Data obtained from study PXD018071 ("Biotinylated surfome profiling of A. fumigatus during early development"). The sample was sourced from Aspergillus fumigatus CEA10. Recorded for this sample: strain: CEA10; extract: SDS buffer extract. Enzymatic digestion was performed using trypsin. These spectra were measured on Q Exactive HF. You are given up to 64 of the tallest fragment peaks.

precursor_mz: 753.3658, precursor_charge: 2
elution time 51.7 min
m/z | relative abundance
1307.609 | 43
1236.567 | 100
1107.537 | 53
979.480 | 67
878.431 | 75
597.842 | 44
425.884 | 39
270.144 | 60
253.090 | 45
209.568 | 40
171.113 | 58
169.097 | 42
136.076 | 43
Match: TPAEQTFAELGEGR (confidence 0.90)
PTMs: none
Elemental formula: C64H100N18O24
Calculated mass: 1504.7158 Da
Error: +0.8 ppm
Intensity explained: 70%
Backbone bonds with an ion: 5 of 13
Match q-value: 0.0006
Species: Aspergillus fumigatus
Residues whose order the peaks leave open: T1-P2, F7-R14
Fragment ions: 878.431 (y8), 979.480 (y9), 1107.537 (y10), 1236.567 (y11), 1307.609 (y12), 270.144 (b3), 171.113 (a2), 169.097 (internal-PA)